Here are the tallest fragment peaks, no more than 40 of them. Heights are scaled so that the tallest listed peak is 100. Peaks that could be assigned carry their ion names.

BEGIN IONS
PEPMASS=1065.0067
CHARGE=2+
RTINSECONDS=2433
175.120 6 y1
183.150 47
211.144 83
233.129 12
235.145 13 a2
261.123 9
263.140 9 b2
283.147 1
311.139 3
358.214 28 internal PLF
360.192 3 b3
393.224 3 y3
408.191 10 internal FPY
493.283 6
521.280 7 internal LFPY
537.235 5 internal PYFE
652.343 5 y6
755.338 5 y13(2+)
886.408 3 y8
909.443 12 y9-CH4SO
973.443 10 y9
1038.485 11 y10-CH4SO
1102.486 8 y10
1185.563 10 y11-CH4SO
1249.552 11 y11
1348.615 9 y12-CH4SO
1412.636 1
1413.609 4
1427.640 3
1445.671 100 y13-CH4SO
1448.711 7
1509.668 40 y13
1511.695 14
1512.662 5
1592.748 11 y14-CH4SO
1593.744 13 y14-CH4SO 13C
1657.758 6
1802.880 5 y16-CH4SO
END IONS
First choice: YVPLFPYFESSM(+15.99)SATAFR (99%)
PTMs: oxidation on M12
Molecular formula: C101H141N21O28S
Mass error: +0.6 ppm
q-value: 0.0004
From protein: isoleucine--tRNA ligase (LMXM_36_5620, E9ATZ6)
Location: 327-344
Residues whose order the peaks leave open: Y1-V2, L4-F5, P6-Y7, S11-M12, S13-T15, A16-F17

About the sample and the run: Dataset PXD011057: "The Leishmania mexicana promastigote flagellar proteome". This one is from Leishmania mexicana MHOM/GT/2001/U1103. Sample conditions: run type: fraction series; time: promastigote stage; material: deflagellated cell bodies; extract: detergent-soluble (1% octylglucoside supernatant); fraction: gel slice 3. Peptides were generated by digestion with trypsin. Instrument: Q Exactive.